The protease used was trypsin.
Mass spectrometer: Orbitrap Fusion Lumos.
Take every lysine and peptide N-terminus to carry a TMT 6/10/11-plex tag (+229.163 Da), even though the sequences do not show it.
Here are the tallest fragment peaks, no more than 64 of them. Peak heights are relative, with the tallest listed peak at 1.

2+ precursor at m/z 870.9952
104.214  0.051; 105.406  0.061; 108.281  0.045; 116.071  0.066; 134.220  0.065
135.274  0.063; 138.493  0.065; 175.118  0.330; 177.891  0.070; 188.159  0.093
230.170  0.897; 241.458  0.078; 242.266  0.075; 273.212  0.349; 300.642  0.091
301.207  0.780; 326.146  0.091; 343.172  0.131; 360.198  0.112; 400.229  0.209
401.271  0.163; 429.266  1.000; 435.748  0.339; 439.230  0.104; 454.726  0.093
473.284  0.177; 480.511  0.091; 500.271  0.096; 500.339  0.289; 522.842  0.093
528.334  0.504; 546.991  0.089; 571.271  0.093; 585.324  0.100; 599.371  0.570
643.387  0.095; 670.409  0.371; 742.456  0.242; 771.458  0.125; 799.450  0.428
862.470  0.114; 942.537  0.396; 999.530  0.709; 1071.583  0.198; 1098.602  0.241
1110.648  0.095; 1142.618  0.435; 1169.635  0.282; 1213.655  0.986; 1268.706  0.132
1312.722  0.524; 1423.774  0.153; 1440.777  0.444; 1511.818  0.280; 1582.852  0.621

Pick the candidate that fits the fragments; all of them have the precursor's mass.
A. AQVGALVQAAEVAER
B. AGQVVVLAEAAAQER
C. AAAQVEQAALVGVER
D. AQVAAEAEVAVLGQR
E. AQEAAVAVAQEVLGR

Candidate D. b and y ions matched in the spectrum: 7 for A, 3 for B, 7 for C, 21 for D and 7 for E.

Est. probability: 99%
Assignments:
y1	175.12
intact tag	230.17
a1	273.21
b1	301.21
y3-NH3	343.17
y3	360.20
a2	401.27
b2	429.27
y4	473.28
a3	500.34
b3	528.33
b4	599.37
y6	643.39
b5	670.41
y7	742.46
a6	771.46
b6	799.45
y9	942.54
b8	999.53
y10	1071.58
b9	1098.60
y11	1142.62
b10	1169.64
y12	1213.66
b11	1268.71
y13	1312.72
y14	1440.78